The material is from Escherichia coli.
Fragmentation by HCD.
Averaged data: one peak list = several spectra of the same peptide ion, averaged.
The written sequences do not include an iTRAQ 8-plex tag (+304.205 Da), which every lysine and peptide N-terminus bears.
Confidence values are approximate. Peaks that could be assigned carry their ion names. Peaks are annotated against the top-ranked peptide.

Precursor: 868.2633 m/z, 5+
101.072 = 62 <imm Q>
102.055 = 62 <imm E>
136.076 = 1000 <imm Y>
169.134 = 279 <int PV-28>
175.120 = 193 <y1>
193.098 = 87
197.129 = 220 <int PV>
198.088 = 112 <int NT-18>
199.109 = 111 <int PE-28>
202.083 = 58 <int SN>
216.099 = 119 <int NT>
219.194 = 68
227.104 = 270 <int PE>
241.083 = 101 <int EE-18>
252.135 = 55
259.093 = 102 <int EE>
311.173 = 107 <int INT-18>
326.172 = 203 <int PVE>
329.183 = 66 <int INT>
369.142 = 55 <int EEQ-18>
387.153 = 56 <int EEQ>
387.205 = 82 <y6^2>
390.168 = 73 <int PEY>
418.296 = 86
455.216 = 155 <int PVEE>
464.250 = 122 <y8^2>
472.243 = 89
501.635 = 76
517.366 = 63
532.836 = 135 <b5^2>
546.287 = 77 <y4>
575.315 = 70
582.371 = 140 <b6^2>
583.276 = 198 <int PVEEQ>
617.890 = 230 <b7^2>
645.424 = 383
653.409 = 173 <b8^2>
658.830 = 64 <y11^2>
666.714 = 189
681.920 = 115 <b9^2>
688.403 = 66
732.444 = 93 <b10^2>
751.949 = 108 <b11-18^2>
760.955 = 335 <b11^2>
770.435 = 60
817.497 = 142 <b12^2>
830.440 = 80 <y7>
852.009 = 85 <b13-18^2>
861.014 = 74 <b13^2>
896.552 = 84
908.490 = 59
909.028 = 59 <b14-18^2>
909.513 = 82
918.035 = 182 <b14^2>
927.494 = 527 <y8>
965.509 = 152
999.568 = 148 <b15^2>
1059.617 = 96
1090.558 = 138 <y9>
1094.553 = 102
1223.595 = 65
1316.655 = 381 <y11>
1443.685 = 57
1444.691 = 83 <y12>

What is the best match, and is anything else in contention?
KGGVNVAAGTGISNYINTIPVEEQPEYPGNLELER
Estimated probability: 0.99

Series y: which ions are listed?
y1, y4, y6, y7, y8, y9, y11 and y12.

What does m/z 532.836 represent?
The signal at m/z 532.836 is annotated b5^2: the first 5 residues (KGGVN), charge 2+.

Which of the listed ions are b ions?
b5, b6, b7, b8, b9, b10, b11, b12, b13, b14 and b15.

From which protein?
Pyruvate dehydrogenase E1 component (aceE, P0AFG8), residues 46 to 80.